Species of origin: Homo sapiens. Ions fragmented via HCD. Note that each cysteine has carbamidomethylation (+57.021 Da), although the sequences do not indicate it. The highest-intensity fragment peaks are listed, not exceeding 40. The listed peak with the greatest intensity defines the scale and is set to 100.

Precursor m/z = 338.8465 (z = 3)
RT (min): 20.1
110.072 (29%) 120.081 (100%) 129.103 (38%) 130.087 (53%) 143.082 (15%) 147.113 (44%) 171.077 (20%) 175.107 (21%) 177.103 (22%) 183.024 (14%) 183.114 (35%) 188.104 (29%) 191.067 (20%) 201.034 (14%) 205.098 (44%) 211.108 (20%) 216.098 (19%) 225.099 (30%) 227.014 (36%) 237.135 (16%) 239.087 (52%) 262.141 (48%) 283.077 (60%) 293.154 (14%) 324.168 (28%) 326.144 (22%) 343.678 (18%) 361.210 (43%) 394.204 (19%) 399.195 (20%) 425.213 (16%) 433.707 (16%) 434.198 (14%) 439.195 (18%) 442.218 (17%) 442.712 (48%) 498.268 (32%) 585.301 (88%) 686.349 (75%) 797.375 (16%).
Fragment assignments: 147.11 y1; 262.14 y2; 361.21 y3; 498.27 y4; 585.30 y5; 293.15 y5++; 686.35 y6; 343.68 y6++; 394.20 y7++; 129.10 y1-H2O; 130.09 y1-NH3; 442.22 y8-H2O++; 442.71 y8-NH3++; 211.11 b2-NH3; 188.10 internal NT-CO; 216.10 internal NT; 225.10 internal SH; 237.14 internal HV; 324.17 internal SHV; 326.14 internal TSH; 425.21 internal TSHV; 439.20 internal SHVD; 110.07 immonium H
Interpretation: LNTTSHVDK
Chance of being right: 0.99
Other candidates: none
PTMs: none | Chemical formula: C42H71N13O16 | Error: +3.4 ppm | Intensity explained: 60% | Cleavages seen: 7 of 8 | Measured neutral mass: 1013.518 Da